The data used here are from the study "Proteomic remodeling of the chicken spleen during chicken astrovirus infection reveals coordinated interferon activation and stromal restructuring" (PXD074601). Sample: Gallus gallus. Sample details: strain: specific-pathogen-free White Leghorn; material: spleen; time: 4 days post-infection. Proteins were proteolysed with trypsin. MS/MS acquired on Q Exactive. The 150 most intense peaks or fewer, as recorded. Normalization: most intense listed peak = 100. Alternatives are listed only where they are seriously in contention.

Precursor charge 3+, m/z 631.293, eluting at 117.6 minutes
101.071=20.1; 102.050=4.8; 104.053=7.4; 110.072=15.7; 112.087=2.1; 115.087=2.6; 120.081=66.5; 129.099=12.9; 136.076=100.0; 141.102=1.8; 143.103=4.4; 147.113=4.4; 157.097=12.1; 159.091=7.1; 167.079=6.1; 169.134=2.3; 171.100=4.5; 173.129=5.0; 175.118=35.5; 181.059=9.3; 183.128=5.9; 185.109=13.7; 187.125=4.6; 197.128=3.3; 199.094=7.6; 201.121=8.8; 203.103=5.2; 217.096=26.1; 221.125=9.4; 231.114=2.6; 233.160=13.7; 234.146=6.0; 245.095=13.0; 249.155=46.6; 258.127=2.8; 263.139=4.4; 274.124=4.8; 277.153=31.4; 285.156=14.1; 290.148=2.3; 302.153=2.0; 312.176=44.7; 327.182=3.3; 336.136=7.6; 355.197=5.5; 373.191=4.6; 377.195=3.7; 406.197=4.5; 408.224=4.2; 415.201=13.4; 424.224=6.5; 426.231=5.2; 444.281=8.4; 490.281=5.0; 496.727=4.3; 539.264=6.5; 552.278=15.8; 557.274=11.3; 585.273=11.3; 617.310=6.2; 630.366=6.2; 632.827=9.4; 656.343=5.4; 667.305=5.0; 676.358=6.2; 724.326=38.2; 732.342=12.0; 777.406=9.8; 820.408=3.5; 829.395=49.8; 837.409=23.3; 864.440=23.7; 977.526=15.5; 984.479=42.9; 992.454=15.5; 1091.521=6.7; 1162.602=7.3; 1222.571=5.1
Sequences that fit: {"DEPSVAAMVYPFTGDHR": "99%"}
Calculated monoisotopic mass: 1890.8570 Da
Explained intensity: 42%
Cleavages seen: 8 of 16
Precursor neutral mass: 1890.857 Da
Peaks accounted for: M immonium = 104.053 | H immonium = 110.072 | R-NH3 immonium = 112.087 | F immonium = 120.081 | Y immonium = 136.076 | y(1) = 175.118 | int(AAM) = 274.124 | int(AMV) = 302.153 | y(2) = 312.176 | int(PSVA) = 355.197 | int(VAAM) = 373.191 | y(7)-H2O++ = 406.197 | y(7)++ = 415.201 | int(PSVAA) = 426.231 | y(8)++ = 496.727 | int(PSVAAM) = 557.274 | y(5) = 585.273 | y(6) = 732.342 | y(7) = 829.395 | y(8) = 992.454 | y(9) = 1091.521 | y(10) = 1222.571
Likely interfering peptide: VGQLSTWLAMR, charge 2, m/z 631.34; its peaks: b(2) = 157.097 | b(3) = 285.156 | y(3) = 377.195 | y(4) = 490.281 | y(5) = 676.358 | y(6) = 777.406 | y(7) = 864.440 | y(8) = 977.526 | y(10) = 1162.602